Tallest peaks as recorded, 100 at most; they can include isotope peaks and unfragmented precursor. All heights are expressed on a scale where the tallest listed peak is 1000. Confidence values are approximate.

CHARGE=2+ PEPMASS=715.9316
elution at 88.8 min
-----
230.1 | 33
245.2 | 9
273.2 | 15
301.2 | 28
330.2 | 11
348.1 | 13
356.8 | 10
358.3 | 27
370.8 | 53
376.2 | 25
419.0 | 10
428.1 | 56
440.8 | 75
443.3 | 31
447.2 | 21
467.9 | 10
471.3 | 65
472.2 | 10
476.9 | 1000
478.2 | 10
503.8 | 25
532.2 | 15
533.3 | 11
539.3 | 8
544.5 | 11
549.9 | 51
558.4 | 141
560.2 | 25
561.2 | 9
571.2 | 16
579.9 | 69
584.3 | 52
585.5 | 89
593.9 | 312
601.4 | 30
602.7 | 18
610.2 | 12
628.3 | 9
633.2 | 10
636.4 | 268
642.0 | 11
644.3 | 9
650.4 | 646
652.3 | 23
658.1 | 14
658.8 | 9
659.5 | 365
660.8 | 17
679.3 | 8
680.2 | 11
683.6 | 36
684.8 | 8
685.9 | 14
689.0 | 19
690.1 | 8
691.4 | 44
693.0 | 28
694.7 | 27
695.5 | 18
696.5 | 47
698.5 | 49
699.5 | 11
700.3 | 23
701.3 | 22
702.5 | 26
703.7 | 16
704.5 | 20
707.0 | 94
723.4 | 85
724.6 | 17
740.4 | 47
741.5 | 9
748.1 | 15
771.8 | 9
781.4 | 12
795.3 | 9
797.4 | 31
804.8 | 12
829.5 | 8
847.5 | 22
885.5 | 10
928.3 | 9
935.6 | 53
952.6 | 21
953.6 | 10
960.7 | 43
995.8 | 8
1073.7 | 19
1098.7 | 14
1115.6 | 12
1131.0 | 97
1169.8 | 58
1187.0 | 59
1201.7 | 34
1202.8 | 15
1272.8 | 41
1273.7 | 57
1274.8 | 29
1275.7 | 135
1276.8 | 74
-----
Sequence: [+229.1629]-AGLLRPDYALL (99%)
Molecular formula: C64[13C]4H112N15[15N]O17
Calculated monoisotopic mass: 1429.8496 Da
Matched intensity: 51%
Cleavages seen: 8 of 10
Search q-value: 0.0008
Species: Homo sapiens
Observed mass: 1429.849 Da
Specificity: one end was not made by the enzyme
Stretches of unproven order: P6-D7, A9-L10
Labelled peaks:
ion	m/z
b(7) 2+	476.9
b(10) 2+	650.4
b(9) 2+ or y(5)	593.9
b(8) 2+	558.4
prec-H2O 2+	707.0
b(5)-NH3	723.4
b(3)	471.3
b(7)-NH3	935.6
b(4)	584.3
b(5)	740.4
y(6)	691.4
y(8)	960.7
a(3)	443.3
b(1)	301.2
b(2)	358.3
y(7)	847.5
b(7)	952.6
b(5)-NH3 iso1	724.6
b(3) iso1	472.2
b(7) iso1	953.6
b(5) iso1	741.5

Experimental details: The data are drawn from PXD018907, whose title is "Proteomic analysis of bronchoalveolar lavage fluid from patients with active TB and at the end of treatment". Sample origin: Homo sapiens. Sample details: material: bronchoalveolar lavage fluid supernatant; mixed groups: active TB pretreatment and end of treatment in one TMT set; extract: albumin and IgG depleted, C18 StageTip fractionated peptides; fraction: fraction 7. Protease used: trypsin. MS2 spectra: CID, acquired on Orbitrap Fusion Lumos. The fragment scans are low resolution (about ±0.5 m/z).